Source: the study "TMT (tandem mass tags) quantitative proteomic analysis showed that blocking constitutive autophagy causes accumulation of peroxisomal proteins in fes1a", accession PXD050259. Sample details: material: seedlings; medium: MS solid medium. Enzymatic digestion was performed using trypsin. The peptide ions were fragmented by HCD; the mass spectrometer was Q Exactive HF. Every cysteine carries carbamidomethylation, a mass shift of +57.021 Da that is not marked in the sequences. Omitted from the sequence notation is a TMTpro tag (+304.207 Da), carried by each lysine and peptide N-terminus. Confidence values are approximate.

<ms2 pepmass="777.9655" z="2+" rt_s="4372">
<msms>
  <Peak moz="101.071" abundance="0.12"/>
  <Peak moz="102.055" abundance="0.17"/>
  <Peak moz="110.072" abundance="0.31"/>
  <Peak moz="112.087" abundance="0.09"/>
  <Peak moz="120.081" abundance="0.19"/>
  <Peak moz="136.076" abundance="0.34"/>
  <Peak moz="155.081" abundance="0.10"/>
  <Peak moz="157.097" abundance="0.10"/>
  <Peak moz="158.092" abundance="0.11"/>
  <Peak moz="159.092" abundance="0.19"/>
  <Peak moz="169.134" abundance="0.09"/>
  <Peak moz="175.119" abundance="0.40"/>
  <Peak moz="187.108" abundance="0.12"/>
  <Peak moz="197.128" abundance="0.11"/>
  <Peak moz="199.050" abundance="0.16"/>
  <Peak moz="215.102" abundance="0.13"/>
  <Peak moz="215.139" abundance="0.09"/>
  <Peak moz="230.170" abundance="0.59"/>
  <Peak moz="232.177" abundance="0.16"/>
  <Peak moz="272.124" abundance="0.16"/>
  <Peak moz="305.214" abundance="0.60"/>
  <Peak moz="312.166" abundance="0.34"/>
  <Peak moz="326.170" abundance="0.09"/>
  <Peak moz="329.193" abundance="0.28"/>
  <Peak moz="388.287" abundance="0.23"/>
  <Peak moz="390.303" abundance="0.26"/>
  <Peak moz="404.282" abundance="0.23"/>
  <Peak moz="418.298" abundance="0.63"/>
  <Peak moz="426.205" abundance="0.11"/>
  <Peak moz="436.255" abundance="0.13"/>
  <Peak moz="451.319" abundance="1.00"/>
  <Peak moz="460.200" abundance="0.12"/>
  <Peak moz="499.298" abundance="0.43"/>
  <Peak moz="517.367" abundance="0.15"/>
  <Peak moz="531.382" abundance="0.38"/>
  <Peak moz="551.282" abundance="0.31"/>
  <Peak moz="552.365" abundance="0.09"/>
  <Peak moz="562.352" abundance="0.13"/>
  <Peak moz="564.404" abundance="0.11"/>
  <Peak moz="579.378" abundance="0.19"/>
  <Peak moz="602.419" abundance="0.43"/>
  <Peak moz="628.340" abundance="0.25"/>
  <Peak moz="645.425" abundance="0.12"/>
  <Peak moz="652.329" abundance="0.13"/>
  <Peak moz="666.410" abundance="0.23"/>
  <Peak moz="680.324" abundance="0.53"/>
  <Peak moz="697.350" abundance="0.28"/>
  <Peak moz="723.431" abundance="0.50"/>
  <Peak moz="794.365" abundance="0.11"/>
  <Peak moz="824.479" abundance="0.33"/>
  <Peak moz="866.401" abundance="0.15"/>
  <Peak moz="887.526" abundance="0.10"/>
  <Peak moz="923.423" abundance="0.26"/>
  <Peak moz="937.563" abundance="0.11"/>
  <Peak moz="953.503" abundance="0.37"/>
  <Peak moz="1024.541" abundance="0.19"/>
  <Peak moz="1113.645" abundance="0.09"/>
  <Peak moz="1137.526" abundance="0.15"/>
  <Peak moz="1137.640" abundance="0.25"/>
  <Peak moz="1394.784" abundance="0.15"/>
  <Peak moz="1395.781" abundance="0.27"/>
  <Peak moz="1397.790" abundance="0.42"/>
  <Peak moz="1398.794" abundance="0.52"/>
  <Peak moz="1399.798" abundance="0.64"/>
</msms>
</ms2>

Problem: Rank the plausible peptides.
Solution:
1. LLAPVEEGLPGR (confident, 99%)

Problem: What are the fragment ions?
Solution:
102.06 imm E
112.09 imm R-17
158.09 y1-17
175.12 y1
305.21 cleaved tag
312.17 y3-17
326.17 int PVE
329.19 y3
390.30 a1
418.30 b1
499.30 y5
531.38 b2
602.42 b3
628.34 y6
953.50 y9
1024.54 y10
1113.65 b8

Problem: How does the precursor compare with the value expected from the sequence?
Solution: The m/z calculates to 777.9624, so the error is +4.0 ppm.